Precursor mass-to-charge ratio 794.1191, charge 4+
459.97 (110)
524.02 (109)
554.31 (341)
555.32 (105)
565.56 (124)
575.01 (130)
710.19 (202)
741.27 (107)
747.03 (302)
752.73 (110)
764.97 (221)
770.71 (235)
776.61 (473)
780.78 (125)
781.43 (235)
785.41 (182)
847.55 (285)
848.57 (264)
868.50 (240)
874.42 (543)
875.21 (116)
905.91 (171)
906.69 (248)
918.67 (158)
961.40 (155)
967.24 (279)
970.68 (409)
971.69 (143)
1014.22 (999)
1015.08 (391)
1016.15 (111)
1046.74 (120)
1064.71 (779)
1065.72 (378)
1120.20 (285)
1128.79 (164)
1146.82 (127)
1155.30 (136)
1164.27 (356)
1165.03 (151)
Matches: {"KPEAQPPVAQTSEDSTEEGDKEAEKSEEK": "90%"}
Mods: none; Elemental formula: C130H209N35O57; Calculated mass: 3172.4532 Da; Precursor mass error: -1.8 ppm; Backbone bonds with an ion: 7 of 28; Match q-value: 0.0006; Measured neutral mass: 3172.447 Da; Residues the ladder does not order: K1-Q5, P6-V8, D14-K29
Identified fragments:
ion	m/z
b9^2	459.97
b10^2	524.02
b5	554.31
b5 isotope	555.32
y19^3	710.19
y21^3	776.61
b8	847.55
y24^3	874.42
y16^2	905.91
b9	918.67
y17^2	970.68
y18^2	1014.22
b10	1046.74
y19^2	1064.71
y20^2	1128.79
y21^2	1164.27

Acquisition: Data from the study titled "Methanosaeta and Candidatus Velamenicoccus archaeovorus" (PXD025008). Sample details: run type: fraction series; organism: Methanosaeta and Candidatus Velamenicoccus archaeovorus (enrichment culture); material: cells; medium: methanogenic medium with limonene as carbon source; fraction: gel slice 10. Cleavage enzyme: trypsin. Setup: LTQ Orbitrap Velos, CID. Fragment m/z values are accurate only to about 0.5.